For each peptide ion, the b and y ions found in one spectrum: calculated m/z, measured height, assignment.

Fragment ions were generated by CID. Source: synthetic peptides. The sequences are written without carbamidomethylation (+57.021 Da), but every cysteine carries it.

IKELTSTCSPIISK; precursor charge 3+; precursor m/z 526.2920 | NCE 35
234.145:20 (y2+)
242.186:10 (b2+)
279.186:20 (y5++)
322.703:20 (y6++)
347.229:15 (y3+)
371.229:5 (b3+)
387.224:30 (b7++)
402.718:35 (y7++)
453.242:70 (y8++)
467.239:45 (b8++)
484.313:40 (b4+)
496.758:55 (y9++)
510.755:35 (b9++)
547.282:35 (y10++)
557.366:75 (y5+)
585.361:30 (b5+)
603.824:5 (y11++)
615.824:20 (b11++)
644.398:100 (y6+)
668.345:20 (y12++)
672.393:45 (b6+)
732.392:15 (y13++)
773.440:15 (b7+)
804.428:70 (y7+)
905.476:5 (y8+)
933.471:10 (b8+)
1020.503:5 (b9+)

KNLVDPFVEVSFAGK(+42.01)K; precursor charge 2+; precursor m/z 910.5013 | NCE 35
317.218:2 (y2+)
356.229:2 (b3+)
374.240:4 (y3+)
445.277:3 (y4+)
454.248:1 (y8++)
455.298:4 (b4+)
457.261:1 (b8++)
521.782:1 (b9++)
570.325:35 (b5+)
571.316:5 (b10++)
592.345:6 (y5+)
614.832:1 (b11++)
625.843:3 (y11++)
667.377:2 (b6+)
679.377:9 (y6+)
683.356:2 (y12++)
723.885:3 (b13++)
732.890:2 (y13++)
752.396:1 (b14++)
778.446:8 (y7+)
814.446:4 (b7+)
837.448:8 (b15++)
846.454:8 (y15++)
1006.557:4 (y9+)
1042.557:4 (b9+)
1141.625:7 (b10+)
1153.625:4 (y10+)
1228.657:2 (b11+)
1250.678:100 (y11+)
1365.705:24 (y12+)
1375.726:4 (b12+)
1446.763:3 (b13+)
1464.773:8 (y13+)
1503.784:3 (b14+)
1577.857:4 (y14+)
1673.890:4 (b15+)
1691.900:3 (y15+)